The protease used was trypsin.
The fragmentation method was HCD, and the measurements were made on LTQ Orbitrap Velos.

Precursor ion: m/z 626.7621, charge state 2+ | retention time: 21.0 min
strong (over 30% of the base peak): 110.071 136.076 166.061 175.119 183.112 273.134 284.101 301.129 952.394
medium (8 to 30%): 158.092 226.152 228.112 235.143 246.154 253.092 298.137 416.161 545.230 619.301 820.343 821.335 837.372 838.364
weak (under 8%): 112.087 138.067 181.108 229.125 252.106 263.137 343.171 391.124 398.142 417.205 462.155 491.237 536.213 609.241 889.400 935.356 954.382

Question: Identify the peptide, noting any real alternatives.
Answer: YHDW(diox)GAMNAR
Confidence: 90%

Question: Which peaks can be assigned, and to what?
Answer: 175.119 y_1 | 246.154 y_2 | 491.237 y_4 | 619.301 y_6 | 837.372 y_7 | 952.394 y_8 | 545.230 y_9²⁺ | 301.129 b_2 | 416.161 b_3 | 158.092 y_1-NH3 | 343.171 y_3-NH3 | 820.343 y_7-NH3 | 935.356 y_8-NH3 | 398.142 b_3-H2O | 273.134 a_2 | 253.092 internal HD | 391.124 internal DW(diox)G | 110.071 H immonium | 112.087 R-NH3 immonium | 136.076 Y immonium